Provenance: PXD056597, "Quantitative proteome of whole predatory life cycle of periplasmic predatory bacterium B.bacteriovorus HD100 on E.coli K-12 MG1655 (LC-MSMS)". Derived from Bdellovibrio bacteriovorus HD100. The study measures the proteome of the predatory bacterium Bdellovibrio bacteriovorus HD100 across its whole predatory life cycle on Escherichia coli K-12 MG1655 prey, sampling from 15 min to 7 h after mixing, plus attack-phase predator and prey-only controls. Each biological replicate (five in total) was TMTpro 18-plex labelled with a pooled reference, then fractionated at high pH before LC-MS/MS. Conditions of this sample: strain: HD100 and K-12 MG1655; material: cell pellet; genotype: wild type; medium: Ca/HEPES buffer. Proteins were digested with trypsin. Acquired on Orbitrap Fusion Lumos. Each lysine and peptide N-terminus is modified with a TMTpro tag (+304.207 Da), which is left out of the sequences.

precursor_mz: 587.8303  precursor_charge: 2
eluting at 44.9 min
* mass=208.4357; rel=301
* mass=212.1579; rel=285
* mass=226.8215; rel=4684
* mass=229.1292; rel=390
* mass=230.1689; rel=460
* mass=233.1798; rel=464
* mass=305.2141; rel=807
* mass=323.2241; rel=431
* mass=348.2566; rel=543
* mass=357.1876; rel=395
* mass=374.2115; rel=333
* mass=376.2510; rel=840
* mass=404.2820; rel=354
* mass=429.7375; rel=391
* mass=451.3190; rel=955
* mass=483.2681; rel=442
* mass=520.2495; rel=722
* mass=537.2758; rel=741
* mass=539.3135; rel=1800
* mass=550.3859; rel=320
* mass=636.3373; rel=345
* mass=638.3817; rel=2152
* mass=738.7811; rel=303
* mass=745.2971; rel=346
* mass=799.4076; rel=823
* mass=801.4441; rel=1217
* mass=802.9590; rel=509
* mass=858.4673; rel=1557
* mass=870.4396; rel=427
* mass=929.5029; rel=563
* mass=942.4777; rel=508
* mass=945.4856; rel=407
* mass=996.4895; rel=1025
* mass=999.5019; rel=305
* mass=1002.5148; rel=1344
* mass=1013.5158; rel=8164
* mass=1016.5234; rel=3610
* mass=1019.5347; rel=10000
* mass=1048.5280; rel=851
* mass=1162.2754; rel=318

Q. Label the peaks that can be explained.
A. 374.2115 y4, 537.2758 y5, 799.4076 y7, 376.2510 b1, 539.3135 b2, 638.3817 b3, 801.4441 b4, 858.4673 b5, 929.5029 b6, 229.1292 y2-NH3, 357.1876 y4-NH3, 520.2495 y5-NH3, 348.2566 a1, 305.2141 tag ion

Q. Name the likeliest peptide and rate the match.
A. {"AYVYGAAR": 0.99}